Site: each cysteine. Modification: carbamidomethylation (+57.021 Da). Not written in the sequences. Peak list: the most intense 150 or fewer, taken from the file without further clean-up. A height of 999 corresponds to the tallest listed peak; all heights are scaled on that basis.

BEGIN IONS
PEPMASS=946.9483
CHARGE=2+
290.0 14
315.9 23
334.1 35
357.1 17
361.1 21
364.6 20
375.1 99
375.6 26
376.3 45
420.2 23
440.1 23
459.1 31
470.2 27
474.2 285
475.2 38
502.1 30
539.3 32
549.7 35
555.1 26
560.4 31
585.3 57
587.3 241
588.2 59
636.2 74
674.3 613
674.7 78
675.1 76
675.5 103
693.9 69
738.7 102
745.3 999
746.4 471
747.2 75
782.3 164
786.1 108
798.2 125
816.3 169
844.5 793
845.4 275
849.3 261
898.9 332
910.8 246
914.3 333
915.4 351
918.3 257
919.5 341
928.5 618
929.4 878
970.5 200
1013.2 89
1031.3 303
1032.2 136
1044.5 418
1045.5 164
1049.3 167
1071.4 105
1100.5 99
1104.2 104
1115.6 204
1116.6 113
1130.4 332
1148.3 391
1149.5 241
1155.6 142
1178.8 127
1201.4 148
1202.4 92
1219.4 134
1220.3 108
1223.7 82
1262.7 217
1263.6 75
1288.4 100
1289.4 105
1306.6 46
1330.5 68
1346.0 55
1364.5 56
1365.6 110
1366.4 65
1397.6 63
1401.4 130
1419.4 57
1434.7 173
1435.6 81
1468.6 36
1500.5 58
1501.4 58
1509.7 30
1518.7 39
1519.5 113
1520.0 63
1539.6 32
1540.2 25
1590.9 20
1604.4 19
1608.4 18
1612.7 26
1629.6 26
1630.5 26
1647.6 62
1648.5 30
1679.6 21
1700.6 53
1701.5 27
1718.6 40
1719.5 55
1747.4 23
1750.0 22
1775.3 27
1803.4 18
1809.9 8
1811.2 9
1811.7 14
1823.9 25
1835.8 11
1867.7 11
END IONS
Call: VDDEGDM[+15.9949]ASLVASIVEAR, 0.99
Molecular formula: C77H129N21O32S | Intensity explained: 55% | Cleavages seen: 12 of 17 | Protein: General transcription and DNA repair factor IIH subunit SSL1 (SSL1, Q04673) | Measured neutral mass: 1891.882 Da
Peak annotations: 357.1: y3-H2O+, 375.1: y3+, 459.1: b4+, 474.2: y4+, 475.2: y4+ 13C, 587.3: y5+, 588.2: y5+ 13C, 674.3: y6+, 745.3: y7+, 746.4: y7+ 13C, 782.3: y15++, 844.5: y8+, 845.4: y8+ 13C, 849.3: b8+, 918.3: b9-H2O+, 1031.3: b10-H2O+, 1032.2: b10-H2O+ 13C, 1044.5: y10+, 1045.5: y10+ 13C, 1049.3: b10+, 1115.6: y11+, 1116.6: y11+ 13C, 1130.4: b11-H2O+, 1148.3: b11+, 1149.5: b11+ 13C, 1201.4: b12-H2O+, 1202.4: b12-H2O+ 13C, 1219.4: b12+, 1220.3: b12+ 13C, 1262.7: y12+, 1263.6: y12+ 13C, 1288.4: b13-H2O+, 1306.6: b13+, 1419.4: b14+, 1434.7: y14+, 1435.6: y14+ 13C, 1518.7: b15+, 1629.6: b16-H2O+, 1630.5: b16-H2O+ 13C, 1647.6: b16+, 1648.5: b16+ 13C

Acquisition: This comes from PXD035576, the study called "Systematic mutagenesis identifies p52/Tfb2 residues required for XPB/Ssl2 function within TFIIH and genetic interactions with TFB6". The sample under study is from Saccharomyces cerevisiae. Experimental condition: material: Rad3-protein A immunoprecipitate (TFIIH) from whole-cell extract; medium: CSM minus leucine; extract: IgG pull-down, TEV elution, trypsin digest. Digestion: trypsin. Instrument = Orbitrap Eclipse. Fragment masses are of low resolution, good to about 0.5 m/z.